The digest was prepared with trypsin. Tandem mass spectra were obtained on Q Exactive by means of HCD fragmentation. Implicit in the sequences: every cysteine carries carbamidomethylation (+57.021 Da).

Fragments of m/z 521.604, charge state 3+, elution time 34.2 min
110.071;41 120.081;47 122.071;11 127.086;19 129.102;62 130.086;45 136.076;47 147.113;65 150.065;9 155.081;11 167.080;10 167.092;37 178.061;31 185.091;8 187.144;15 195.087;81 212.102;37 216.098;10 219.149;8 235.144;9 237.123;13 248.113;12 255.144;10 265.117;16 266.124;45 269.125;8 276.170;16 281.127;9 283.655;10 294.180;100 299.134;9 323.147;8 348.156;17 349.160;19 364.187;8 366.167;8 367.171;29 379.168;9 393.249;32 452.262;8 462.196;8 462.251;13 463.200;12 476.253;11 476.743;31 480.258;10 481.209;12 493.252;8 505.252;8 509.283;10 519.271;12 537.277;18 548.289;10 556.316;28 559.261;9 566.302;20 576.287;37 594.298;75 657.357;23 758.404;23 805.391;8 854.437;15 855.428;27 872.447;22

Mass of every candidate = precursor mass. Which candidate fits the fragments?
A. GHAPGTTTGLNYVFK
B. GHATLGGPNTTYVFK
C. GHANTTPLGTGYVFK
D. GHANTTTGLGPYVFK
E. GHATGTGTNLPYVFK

Option B.

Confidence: 99%
Fragment matches:
H immonium	110.071
F immonium	120.081
internal-GP-CO	127.086
y1-H2O	129.102
y1-NH3	130.086
Y immonium	136.076
y1	147.113
internal-GP	155.081
a2	167.092
b2	195.087
internal-PN	212.102
internal-NT	216.098
internal-TY-CO	237.123
b3-H2O	248.113
internal-TY	265.117
b3	266.124
internal-GPN	269.125
y2-H2O	276.170
y2	294.180
internal-TTY-H2O	348.156
b4-H2O	349.160
internal-TYV	364.187
internal-TTY	366.167
b4	367.171
y3	393.249
a5	452.262
y8-H2O(2+)	476.253
y8-NH3(2+)	476.743
b5	480.258
y9-NH3(2+)	505.252
a6	509.283
b6-H2O	519.271
b6	537.277
y4	556.316
a7	566.302
b7-H2O	576.287
b7	594.298
y5	657.357
y6	758.404
b9	805.391
y7-H2O	854.437
y7-NH3	855.428
y7	872.447